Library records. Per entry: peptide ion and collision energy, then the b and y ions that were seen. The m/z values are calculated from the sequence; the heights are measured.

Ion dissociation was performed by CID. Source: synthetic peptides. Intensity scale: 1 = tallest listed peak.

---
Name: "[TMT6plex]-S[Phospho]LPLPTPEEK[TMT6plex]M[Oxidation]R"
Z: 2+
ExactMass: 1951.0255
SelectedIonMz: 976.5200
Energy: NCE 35
data:
  1777.921: 0.02  # b11
  1555.872: 0.07  # y11
  1442.787: 0.29  # y10
  1345.735: 0.02  # y9
  1273.628: 0.03  # b9
  1232.651: 0.25  # y8
  1144.585: 0.05  # b8
  1135.598: 0.02  # y7
  1034.550: 0.24  # y6
  937.497: 0.06  # y5
  918.490: 1.00  # b6
  889.464: 0.05  # b11++
  817.442: 0.06  # b5
  815.947: 0.03  # b10++
  808.455: 0.11  # y4
  778.439: 0.11  # y11++
  721.897: 0.05  # y10++
  720.389: 0.18  # b4
  679.412: 0.07  # y3
  673.371: 0.02  # y9++
  616.829: 0.05  # y8++
  607.305: 0.02  # b3
  510.253: 0.03  # b2
  397.169: 0.04  # b1

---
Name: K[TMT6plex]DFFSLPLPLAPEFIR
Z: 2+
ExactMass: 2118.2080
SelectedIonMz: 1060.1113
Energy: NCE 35
data:
  1945.104: 0.08  # b15
  1832.020: 0.01  # b14
  1761.957: 0.02  # y15
  1684.951: 0.02  # b13
  1646.930: 0.44  # y14
  1499.862: 0.11  # y13
  1458.856: 0.19  # b11
  1387.819: 0.12  # b10
  1352.794: 0.21  # y12
  1274.735: 0.04  # b9
  1265.762: 0.16  # y11
  1177.682: 0.35  # b8
  1152.678: 1.00  # y10
  1064.598: 0.02  # b7
  973.055: 0.07  # b15++
  967.545: 0.49  # b6
  942.541: 0.49  # y8
  916.513: 0.08  # b14++
  881.482: 0.06  # y15++
  854.461: 0.21  # b5
  845.488: 0.05  # y7
  842.979: 0.02  # b13++
  823.969: 0.04  # y14++
  778.458: 0.01  # b12++
  767.429: 0.15  # b4
  750.435: 0.01  # y13++
  732.404: 0.15  # y6
  729.932: 0.02  # b11++
  661.367: 0.26  # y5
  637.871: 0.02  # b9++
  633.384: 0.01  # y11++
  620.361: 0.07  # b3
  589.345: 0.04  # b8++
  576.842: 0.02  # y10++
  528.316: 0.01  # y9++
  473.292: 0.39  # b2
  471.774: 0.05  # y8++
  435.271: 0.09  # y3

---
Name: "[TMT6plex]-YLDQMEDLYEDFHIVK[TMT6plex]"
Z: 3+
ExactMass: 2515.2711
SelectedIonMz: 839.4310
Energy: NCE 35
data:
  1791.798: 0.18  # b12
  1644.730: 0.17  # b11
  1529.703: 0.06  # b10
  1400.661: 0.07  # b9
  1279.688: 0.06  # y8
  1237.597: 0.27  # b8
  1124.513: 0.40  # b7
  1116.625: 0.11  # y7
  1071.009: 0.32  # b15++
  1062.530: 0.04  # y15++
  1021.474: 0.69  # b14++
  1009.486: 0.13  # b6
  1005.988: 0.07  # y14++
  987.582: 0.12  # y6
  964.932: 0.91  # b13++
  948.474: 0.14  # y13++
  884.445: 0.03  # y12++
  880.444: 0.10  # b5
  872.556: 0.11  # y5
  818.925: 0.09  # y11++
  754.403: 0.09  # y10++
  749.403: 0.14  # b4
  725.487: 0.36  # y4
  696.890: 0.25  # y9++
  640.348: 0.07  # y8++
  621.345: 0.35  # b3
  588.428: 0.68  # y3
  558.816: 0.06  # y7++
  506.318: 0.07  # b2
  494.295: 0.04  # y6++
  475.344: 1.00  # y2
  436.781: 0.14  # y5++
  393.234: 0.05  # b1
  376.276: 0.40  # y1
  363.247: 0.14  # y4++

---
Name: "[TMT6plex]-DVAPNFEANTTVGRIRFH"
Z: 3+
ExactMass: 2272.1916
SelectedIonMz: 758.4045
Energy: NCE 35
data:
  1073.547: 0.14  # b8
  1059.568: 0.86  # b17++
  1002.509: 0.57  # b7
  965.008: 0.86  # y17++
  915.474: 0.43  # y16++
  879.955: 0.57  # y15++
  873.467: 0.29  # b6
  851.442: 0.29  # b14++
  728.431: 0.43  # y5
  726.398: 1.00  # b5
  700.873: 0.29  # y12++
  636.352: 0.43  # y11++
  515.303: 0.57  # b3
  444.266: 0.29  # b2
  345.197: 0.43  # b1

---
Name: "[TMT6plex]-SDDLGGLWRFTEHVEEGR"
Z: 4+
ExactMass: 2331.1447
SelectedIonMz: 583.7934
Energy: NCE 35
data:
  1008.482: 0.02  # y17++
  887.467: 0.04  # b7
  872.436: 0.26  # b13++
  855.396: 0.01  # y7
  836.913: 0.19  # y14++
  808.402: 0.10  # y13++
  803.907: 1.00  # b12++
  779.892: 0.03  # y12++
  774.383: 0.09  # b6
  739.385: 0.09  # b11++
  726.353: 0.12  # y6
  723.350: 0.15  # y11++
  720.018: 0.03  # b17+++
  717.362: 0.08  # b5
  701.011: 0.17  # b16+++
  688.862: 0.04  # b10++
  672.657: 0.02  # y17+++
  660.340: 0.07  # b4
  657.997: 0.10  # b15+++
  634.315: 0.07  # y16+++
  630.310: 0.03  # y10++
  615.327: 0.18  # b9++
  595.973: 0.41  # y15+++
  589.294: 0.17  # y5
  558.278: 0.13  # y14+++
  552.259: 0.06  # y9++
  547.256: 0.47  # b3
  539.271: 0.07  # y13+++
  520.264: 0.03  # y12+++
  490.226: 0.48  # y4
  482.569: 0.03  # y11+++
  478.725: 0.01  # y8++
  432.229: 0.05  # b2
  428.201: 0.01  # y7++
  363.680: 0.07  # y6++
  361.183: 0.12  # y3
  295.151: 0.02  # y5++
  232.140: 0.14  # y2

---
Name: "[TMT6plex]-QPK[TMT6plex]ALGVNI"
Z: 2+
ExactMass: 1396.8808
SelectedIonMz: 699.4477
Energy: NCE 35
data:
  1152.750: 0.03  # b7
  1053.682: 0.02  # b6
  1040.667: 0.38  # y8
  996.661: 0.04  # b5
  943.614: 0.01  # y7
  883.577: 0.04  # b4
  812.539: 0.03  # b3
  633.900: 1.00  # b8++
  586.356: 0.02  # y6
  576.879: 0.48  # b7++
  527.345: 0.37  # b6++
  520.837: 0.01  # y8++
  498.834: 0.25  # b5++
  455.282: 0.02  # b2
  442.292: 0.13  # b4++
  358.229: 0.22  # b1
  246.145: 0.01  # y2

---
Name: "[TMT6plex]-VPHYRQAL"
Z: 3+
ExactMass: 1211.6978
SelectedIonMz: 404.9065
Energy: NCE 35
data:
  787.421: 0.03  # y6
  726.414: 0.01  # b4
  650.362: 1.00  # y5
  563.350: 0.15  # b3
  541.309: 0.72  # b7++
  505.790: 0.38  # b6++
  487.299: 0.27  # y4
  442.741: 0.14  # y7++
  441.761: 0.19  # b5++
  426.291: 0.51  # b2
  394.214: 0.03  # y6++
  363.710: 0.06  # b4++
  331.198: 0.02  # y3
  329.239: 0.57  # b1
  325.685: 0.03  # y5++
  282.179: 0.53  # b3++
  203.139: 0.03  # y2
  132.102: 0.08  # y1

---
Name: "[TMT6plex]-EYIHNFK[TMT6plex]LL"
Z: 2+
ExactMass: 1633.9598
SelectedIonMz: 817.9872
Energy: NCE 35
data:
  1276.761: 0.19  # y8
  1113.698: 0.14  # y7
  1033.530: 0.11  # b6
  1000.614: 0.49  # y6
  886.462: 0.12  # b5
  863.555: 0.31  # y5
  772.419: 0.23  # b4
  752.440: 1.00  # b8++
  749.512: 0.16  # y4
  695.898: 0.92  # b7++
  638.884: 0.02  # y8++
  635.360: 0.39  # b3
  602.444: 0.15  # y3
  557.353: 0.04  # y7++
  522.276: 0.35  # b2
  517.269: 0.01  # b6++
  500.811: 0.03  # y6++
  359.213: 0.13  # b1

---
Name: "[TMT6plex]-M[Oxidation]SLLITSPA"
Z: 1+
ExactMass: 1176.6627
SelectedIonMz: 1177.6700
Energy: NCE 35
data:
  1088.622: 0.22  # b8
  991.570: 1.00  # b7
  904.538: 0.63  # b6
  803.490: 0.82  # b5
  690.406: 0.45  # b4
  577.322: 0.13  # b3
  464.238: 0.05  # b2

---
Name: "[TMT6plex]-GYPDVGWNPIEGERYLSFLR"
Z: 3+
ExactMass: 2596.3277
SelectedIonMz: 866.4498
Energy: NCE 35
data:
  1643.790: 0.02  # b13
  1457.726: 0.06  # b11
  1328.684: 0.01  # b10
  1212.115: 0.12  # b19++
  1155.573: 0.13  # b18++
  1140.616: 0.05  # y9
  1118.547: 0.13  # b8
  1083.595: 0.02  # y8
  1082.039: 0.04  # b17++
  1074.547: 0.39  # y18++
  1038.523: 0.06  # b16++
  1026.021: 0.02  # y17++
  1004.504: 0.07  # b7
  981.981: 0.03  # b15++
  968.507: 1.00  # y16++
  954.552: 0.04  # y7
  918.973: 0.09  # y15++
  900.449: 0.03  # b14++
  890.462: 0.05  # y14++
  818.425: 0.16  # b6
  798.451: 0.08  # y6
  797.423: 0.05  # y13++
  761.403: 0.07  # b5
  740.401: 0.11  # y12++
  691.875: 0.02  # y11++
  662.335: 0.49  # b4
  635.388: 0.04  # y5
  570.812: 0.14  # y9++
  522.303: 0.03  # y4
  477.780: 0.09  # y7++
  450.255: 0.13  # b2
  435.271: 0.01  # y3
  288.203: 0.01  # y2
  287.192: 0.04  # b1

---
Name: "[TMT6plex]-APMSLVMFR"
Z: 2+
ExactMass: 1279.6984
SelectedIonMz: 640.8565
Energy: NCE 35
data:
  1106.594: 0.08  # b8
  980.506: 1.00  # y8
  959.526: 0.20  # b7
  883.453: 0.04  # y7
  828.485: 0.29  # b6
  752.412: 0.07  # y6
  729.417: 0.25  # b5
  665.380: 0.03  # y5
  616.333: 0.08  # b4
  552.296: 0.04  # y4
  529.301: 0.03  # b3
  453.228: 0.03  # y3
  398.260: 0.01  # b2
  376.710: 0.01  # y6++
  322.187: 0.02  # y2
  301.207: 0.32  # b1

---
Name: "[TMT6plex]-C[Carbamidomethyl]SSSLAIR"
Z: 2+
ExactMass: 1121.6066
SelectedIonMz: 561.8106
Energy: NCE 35
data:
  948.502: 0.37  # b7
  835.418: 1.00  # b6
  764.381: 0.41  # b5
  733.420: 0.31  # y7
  651.297: 0.23  # b4
  646.388: 0.10  # y6
  564.265: 0.02  # b3
  477.233: 0.10  # b2
  472.324: 0.06  # y4
  390.201: 0.14  # b1
  367.214: 0.02  # y7++
  359.240: 0.08  # y3
  288.203: 0.06  # y2
  175.119: 0.20  # y1

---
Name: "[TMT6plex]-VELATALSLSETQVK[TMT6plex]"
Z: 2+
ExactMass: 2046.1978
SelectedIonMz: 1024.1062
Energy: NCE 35
data:
  1718.974: 0.17  # y14
  1671.937: 0.20  # b14
  1589.931: 0.19  # y13
  1572.868: 0.10  # b13
  1476.847: 0.36  # y12
  1444.810: 0.05  # b12
  1405.810: 0.47  # y11
  1343.762: 0.14  # b11
  1304.762: 0.45  # y10
  1233.725: 0.72  # y9
  1214.719: 0.12  # b10
  1127.687: 0.15  # b9
  1120.641: 1.00  # y8
  1033.609: 0.48  # y7
  1014.603: 0.33  # b8
  927.571: 0.93  # b7
  920.525: 0.80  # y6
  833.493: 0.20  # y5
  814.487: 0.81  # b6
  795.469: 0.02  # y13++
  743.450: 0.53  # b5
  704.450: 0.43  # y4
  703.409: 0.02  # y11++
  642.402: 0.60  # b4
  617.366: 0.01  # y9++
  603.403: 0.13  # y3
  571.365: 0.46  # b3
  475.344: 0.19  # y2
  458.281: 0.57  # b2
  376.276: 0.36  # y1
  329.239: 0.12  # b1

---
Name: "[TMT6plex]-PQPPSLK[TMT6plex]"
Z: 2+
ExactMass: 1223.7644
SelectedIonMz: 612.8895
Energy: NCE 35
data:
  898.556: 0.02  # y6
  849.503: 0.08  # b6
  770.497: 1.00  # y5
  736.419: 0.03  # b5
  673.445: 0.14  # y4
  576.392: 0.12  # y3
  552.334: 0.06  # b3
  489.360: 0.05  # y2
  455.282: 0.72  # b2
  385.752: 0.04  # y5++
  376.276: 0.15  # y1
  337.226: 0.01  # y4++